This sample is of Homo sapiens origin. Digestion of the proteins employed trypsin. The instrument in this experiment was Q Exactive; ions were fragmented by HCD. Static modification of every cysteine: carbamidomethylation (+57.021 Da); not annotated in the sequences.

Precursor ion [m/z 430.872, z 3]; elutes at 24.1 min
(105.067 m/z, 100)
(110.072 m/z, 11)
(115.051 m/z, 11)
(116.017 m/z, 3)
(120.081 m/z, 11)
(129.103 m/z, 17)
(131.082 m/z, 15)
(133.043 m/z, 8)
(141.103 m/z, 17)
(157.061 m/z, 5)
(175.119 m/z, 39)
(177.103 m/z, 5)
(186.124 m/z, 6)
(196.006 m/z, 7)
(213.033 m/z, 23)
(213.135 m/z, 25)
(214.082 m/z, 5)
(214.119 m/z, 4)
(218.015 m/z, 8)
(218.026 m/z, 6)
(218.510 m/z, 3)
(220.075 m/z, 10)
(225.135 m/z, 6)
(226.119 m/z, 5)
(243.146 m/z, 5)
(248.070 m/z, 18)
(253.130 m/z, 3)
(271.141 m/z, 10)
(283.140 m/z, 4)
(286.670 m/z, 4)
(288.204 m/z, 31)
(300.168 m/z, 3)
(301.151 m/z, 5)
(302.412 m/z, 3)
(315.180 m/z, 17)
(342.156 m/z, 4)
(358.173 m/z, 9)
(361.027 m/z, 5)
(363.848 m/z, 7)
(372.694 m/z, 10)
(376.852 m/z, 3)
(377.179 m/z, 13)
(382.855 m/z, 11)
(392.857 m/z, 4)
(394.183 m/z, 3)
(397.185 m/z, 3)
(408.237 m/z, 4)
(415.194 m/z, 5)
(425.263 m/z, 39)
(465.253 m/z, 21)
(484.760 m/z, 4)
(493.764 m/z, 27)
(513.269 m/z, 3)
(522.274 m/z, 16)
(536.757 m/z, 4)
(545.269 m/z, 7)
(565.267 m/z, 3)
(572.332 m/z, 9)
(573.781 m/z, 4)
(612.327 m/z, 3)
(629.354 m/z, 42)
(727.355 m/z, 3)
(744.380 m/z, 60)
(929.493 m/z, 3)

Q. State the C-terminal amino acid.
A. R (arginine).

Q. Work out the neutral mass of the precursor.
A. Result 1289.594 Da; calc: (m/z − 1.00728) × 3.

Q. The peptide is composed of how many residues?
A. A total of 10 residues.

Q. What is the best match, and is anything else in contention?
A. SCGK[GG]DGFHIR
Estimated confidence: 99%

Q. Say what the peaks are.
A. 110.072 imm(H), 120.081 imm(F), 133.043 imm(C(cam)), 175.119 y1, 213.135 y3 2+, 220.075 a2, 248.070 b2, 286.670 y4 2+, 288.204 y2, 300.168 internal-GK[GG], 315.180 y5 2+, 342.156 internal-GFH, 358.173 internal-K[GG]D, 372.694 y6 2+, 408.237 y3-NH3, 415.194 internal-GK[GG]D, 425.263 y3, 484.760 y7-H2O 2+, 493.764 y7 2+, 513.269 y8-H2O 2+, 522.274 y8 2+, 572.332 y4, 612.327 y5-NH3, 629.354 y5, 727.355 y6-NH3, 744.380 y6